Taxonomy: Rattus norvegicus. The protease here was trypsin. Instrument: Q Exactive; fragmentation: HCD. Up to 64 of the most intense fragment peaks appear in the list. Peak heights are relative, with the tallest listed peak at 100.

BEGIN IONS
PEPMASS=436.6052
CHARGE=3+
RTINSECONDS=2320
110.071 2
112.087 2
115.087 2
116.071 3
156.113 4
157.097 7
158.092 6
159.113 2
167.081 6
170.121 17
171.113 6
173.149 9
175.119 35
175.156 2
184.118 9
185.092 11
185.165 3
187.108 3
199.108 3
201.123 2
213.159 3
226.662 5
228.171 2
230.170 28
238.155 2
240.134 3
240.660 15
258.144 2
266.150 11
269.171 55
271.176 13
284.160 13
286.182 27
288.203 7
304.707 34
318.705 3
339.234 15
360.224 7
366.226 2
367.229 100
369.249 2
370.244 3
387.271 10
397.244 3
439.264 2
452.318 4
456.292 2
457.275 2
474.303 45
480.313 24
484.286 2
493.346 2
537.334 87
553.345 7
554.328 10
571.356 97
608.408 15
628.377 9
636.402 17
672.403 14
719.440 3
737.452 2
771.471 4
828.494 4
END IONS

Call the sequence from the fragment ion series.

The uncharged mass of the precursor at m/z 436.6052 (3+) is 1306.794 Da.

y series, read from the C-terminus, starting from water plus a proton (19.018):
y1 175.119: +156.101 = R
y2 288.203: +113.084 = L/I
y3 387.271: +99.068 = V
y4 474.303: +87.032 = S
y5 571.356: +97.053 = P
y6 672.403: +101.047 = T
y7 771.471: +99.068 = V
y8 828.494: +57.023 = G
Beyond the last y ion, up to the whole peptide (MH+): 479.31 = a mass that would fit H + L/I, after taking off the terminal +229.16

b ladder, read from the N-terminal end, beginning with a proton (1.007):
b1 367.229: +366.222 = H with the terminal +229.16
b2 480.313: +113.084 = L/I
b3 537.334: +57.021 = G
b4 636.402: +99.068 = V
b5 737.452: +101.050 = T

Calculated mass 1306.792 Da; matched peptide [+229.1629]-HLGVTPSVLR. The masses do not tell L from I, so that choice is not read from the ladders.

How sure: near certain, 99%
Ion assignments: 110.071 -> Imm-H; 112.087 -> Imm-R-NH3; 157.097 -> internal-GV; 158.092 -> y1-NH3; 159.113 -> internal-SV-CO; 167.081 -> internal-PS-H2O; 171.113 -> internal-LG; 175.119 -> y1; 184.118 -> b1 2+; 185.092 -> internal-PS; 185.165 -> internal-VL-CO; 187.108 -> internal-SV; 199.108 -> internal-TP; 201.123 -> internal-VT; 213.159 -> internal-VL; 230.170 -> tag ion; 240.134 -> internal-GVT-H2O; 240.660 -> b2 2+; 258.144 -> internal-GVT; 266.150 -> internal-PSV-H2O; 269.171 -> b3 2+; 271.176 -> y2-NH3; 284.160 -> internal-PSV; 286.182 -> y5 2+; 288.203 -> y2; 318.705 -> b4 2+; 339.234 -> a1; 360.224 -> b5-H2O 2+; 367.229 -> b1; 370.244 -> y3-NH3; 387.271 -> y3; 397.244 -> internal-PSVL; 452.318 -> a2; 456.292 -> y4-H2O; 457.275 -> y4-NH3; 474.303 -> y4; 480.313 -> b2; 537.334 -> b3; 553.345 -> y5-H2O; 554.328 -> y5-NH3; 571.356 -> y5; 608.408 -> a4; 636.402 -> b4; 672.403 -> y6; 719.440 -> b5-H2O; 737.452 -> b5; 771.471 -> y7; 828.494 -> y8